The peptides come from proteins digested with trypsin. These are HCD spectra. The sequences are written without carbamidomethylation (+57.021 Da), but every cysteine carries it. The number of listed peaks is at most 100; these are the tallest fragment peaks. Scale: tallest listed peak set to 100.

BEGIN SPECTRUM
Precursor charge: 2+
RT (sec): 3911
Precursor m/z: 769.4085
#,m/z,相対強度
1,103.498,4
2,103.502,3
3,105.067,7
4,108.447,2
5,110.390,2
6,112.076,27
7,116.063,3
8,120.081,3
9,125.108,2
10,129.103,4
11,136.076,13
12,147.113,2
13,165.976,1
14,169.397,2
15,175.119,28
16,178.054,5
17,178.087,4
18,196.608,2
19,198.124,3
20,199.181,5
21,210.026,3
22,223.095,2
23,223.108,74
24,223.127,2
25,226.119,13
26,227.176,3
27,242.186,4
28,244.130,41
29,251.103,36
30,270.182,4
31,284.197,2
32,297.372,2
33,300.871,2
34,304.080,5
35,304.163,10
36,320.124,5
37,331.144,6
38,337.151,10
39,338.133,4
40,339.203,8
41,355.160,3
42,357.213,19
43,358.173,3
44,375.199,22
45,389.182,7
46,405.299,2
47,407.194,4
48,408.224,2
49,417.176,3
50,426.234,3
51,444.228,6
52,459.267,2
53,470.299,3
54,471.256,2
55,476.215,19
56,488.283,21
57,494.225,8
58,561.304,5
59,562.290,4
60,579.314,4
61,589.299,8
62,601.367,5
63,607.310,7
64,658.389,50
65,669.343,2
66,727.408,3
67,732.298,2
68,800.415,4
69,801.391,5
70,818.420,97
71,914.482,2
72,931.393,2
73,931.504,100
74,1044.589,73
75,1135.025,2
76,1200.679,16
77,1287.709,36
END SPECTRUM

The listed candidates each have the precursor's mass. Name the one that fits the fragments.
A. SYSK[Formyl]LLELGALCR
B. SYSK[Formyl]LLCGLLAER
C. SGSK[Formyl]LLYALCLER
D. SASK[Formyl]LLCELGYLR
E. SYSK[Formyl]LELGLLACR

SYSK[Formyl]LLCGLLAER, listed as B. A count of matched b and y ions gives 10 for A, 15 for B, 2 for C, 1 for D and 9 for E.

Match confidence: strong
What each peak is: 136.076 Imm-Y, 175.119 y1, 199.181 int(LL-28), 223.108 a2, 226.119 int(SK[Formyl]-18), 227.176 int(LL), 242.186 int(K[Formyl]L-28), 244.130 int(SK[Formyl]), 251.103 b2, 270.182 int(K[Formyl]L), 284.197 int(GLL), 304.163 y2, 320.124 b3-18, 331.144 int(LCG), 338.133 b3, 339.203 int(SK[Formyl]L-18), 357.213 int(SK[Formyl]L), 358.173 y3-17, 375.199 y3, 389.182 int(YSK[Formyl]-18), 407.194 int(YSK[Formyl]), 444.228 int(LLCG), 470.299 int(SK[Formyl]LL), 471.256 y4-17, 476.215 b4-18, 488.283 y4, 494.225 b4, 579.314 a5, 589.299 b5-18, 601.367 y5, 607.310 b5, 658.389 y6, 800.415 y7-18, 801.391 y7-17, 818.420 y7, 914.482 y8-17, 931.504 y8, 1044.589 y9, 1200.679 y10, 1287.709 y11